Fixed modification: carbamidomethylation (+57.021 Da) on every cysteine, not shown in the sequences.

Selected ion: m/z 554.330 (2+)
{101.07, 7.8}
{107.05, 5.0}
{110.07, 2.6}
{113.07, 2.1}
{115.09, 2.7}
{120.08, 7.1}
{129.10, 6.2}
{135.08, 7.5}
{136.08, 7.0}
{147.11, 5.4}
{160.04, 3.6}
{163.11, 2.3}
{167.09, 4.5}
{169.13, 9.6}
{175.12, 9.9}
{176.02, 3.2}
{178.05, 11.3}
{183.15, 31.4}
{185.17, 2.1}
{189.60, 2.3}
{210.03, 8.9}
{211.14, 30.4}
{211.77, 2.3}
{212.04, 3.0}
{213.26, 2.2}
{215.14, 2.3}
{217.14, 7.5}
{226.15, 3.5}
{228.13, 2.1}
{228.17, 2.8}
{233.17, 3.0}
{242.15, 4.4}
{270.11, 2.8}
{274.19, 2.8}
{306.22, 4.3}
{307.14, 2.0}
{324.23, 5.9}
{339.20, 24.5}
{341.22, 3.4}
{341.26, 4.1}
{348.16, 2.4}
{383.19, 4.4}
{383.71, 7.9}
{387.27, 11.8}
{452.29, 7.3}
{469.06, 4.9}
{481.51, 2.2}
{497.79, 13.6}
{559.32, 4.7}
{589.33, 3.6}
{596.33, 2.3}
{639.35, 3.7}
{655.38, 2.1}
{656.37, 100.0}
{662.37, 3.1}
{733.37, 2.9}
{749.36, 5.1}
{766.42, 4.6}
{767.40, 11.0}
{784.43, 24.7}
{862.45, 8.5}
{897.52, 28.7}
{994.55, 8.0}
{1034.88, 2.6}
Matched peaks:
y(1) +R 175.12
y(2) +V 274.19
y(3) +I 387.27
y(5) +GD 559.32
y(6) +P 656.37
y(7) +Q 784.43
y(8) +L 897.52
y(9)^2 +P 497.79
b(2) +LP 211.14
b(3) +L 324.23
b(4) +Q 452.29
y(6)-NH3 639.35
y(7)-H2O 766.42
y(7)-NH3 767.40
y(7)-H2O^2 383.71
b(3)-H2O 306.22
b(6)-NH3 589.33
a(2) 183.15
internal LQ 242.15
internal PGD 270.11
internal PLQ 339.20
internal PGDI 383.19
imm Q 101.07
Putative IDs: {"LPLQPGDIVR": 0.99}
Chemical formula: C50H86N14O14; Matched intensity: 67%; Bond coverage: 8 of 9; Order not shown by the fragments: G6-D7

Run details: Enzyme used for proteolysis: trypsin. Spectra from Q Exactive, fragmentation method HCD.